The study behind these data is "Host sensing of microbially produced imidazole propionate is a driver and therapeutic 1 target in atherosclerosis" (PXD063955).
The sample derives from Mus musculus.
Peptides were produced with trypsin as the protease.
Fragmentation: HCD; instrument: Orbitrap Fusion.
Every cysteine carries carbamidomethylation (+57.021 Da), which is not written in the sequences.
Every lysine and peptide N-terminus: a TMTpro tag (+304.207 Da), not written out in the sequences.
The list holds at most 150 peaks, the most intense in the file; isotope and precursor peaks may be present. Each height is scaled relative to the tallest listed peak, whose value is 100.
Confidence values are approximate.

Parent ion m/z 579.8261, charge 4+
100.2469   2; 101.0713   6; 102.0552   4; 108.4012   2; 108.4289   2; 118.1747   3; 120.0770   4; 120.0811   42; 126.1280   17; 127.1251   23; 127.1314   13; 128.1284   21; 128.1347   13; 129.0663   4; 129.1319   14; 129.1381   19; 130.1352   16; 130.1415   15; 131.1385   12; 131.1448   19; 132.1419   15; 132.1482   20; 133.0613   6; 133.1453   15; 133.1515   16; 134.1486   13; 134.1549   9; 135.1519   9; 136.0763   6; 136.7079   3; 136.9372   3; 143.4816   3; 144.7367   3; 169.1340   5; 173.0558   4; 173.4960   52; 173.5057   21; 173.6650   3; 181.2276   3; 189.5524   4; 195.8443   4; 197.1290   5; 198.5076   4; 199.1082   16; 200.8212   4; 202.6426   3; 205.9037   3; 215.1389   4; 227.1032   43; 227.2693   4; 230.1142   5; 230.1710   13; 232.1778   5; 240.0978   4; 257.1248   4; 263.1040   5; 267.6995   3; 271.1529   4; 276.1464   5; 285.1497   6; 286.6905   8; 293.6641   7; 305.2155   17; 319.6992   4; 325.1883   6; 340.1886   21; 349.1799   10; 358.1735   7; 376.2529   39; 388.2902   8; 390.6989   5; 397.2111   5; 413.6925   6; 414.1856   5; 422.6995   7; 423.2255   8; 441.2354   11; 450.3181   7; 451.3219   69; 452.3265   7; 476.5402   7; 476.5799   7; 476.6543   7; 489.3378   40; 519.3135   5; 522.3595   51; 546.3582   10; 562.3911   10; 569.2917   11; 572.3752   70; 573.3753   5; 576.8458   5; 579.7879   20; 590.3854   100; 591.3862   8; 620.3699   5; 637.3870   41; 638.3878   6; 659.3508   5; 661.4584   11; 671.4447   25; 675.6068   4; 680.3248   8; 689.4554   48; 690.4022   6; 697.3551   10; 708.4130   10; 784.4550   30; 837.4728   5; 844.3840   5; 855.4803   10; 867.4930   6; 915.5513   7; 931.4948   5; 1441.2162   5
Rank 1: ALTVPELTQQM(+15.99)FDAK
Certainty: 99%
Modified residues: oxidation on M11
Chemical formula: C91[13C]14H172N20[15N]4O31S
Calculated monoisotopic mass: 2315.2692 Da
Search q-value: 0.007
Peak identities: 451.3219 (y1), 522.3595 (y2), 637.3870 (y3), 784.4550 (y4), 931.4948 (y5), 376.2529 (b1), 489.3378 (b2), 590.3854 (b3), 689.4554 (b4), 915.5513 (b6), 867.4930 (y5-CH4SO), 572.3752 (b3-H2O), 671.4447 (b4-H2O), 562.3911 (a3), 661.4584 (a4), 169.1340 (VP-CO internal), 197.1290 (VP internal), 199.1082 (PE-CO internal), 215.1389 (LT internal), 227.1032 (PE internal), 230.1142 (TQ internal), 257.1248 (QQ internal), 263.1040 (FD internal), 340.1886 (PEL internal), 358.1735 (TQQ internal), 441.2354 (PELT internal), 569.2917 (PELTQ internal), 697.3551 (PELTQQ internal), 101.0713 (imm(Q)), 102.0552 (imm(E)), 120.0811 (imm(F)), 305.2155 (whole tag), 126.1280 (reporter ion), 127.1251 (reporter ion), 127.1314 (reporter ion), 128.1284 (reporter ion), 128.1347 (reporter ion), 129.1319 (reporter ion), 129.1381 (reporter ion), 130.1352 (reporter ion), 130.1415 (reporter ion), 131.1385 (reporter ion), 131.1448 (reporter ion), 132.1419 (reporter ion), 132.1482 (reporter ion), 133.1453 (reporter ion), 133.1515 (reporter ion), 134.1486 (reporter ion), 134.1549 (reporter ion), 135.1519 (reporter ion), 452.3265 (y1 isotope), 573.3753 (b3-H2O isotope), 591.3862 (b3 isotope), 638.3878 (y3 isotope)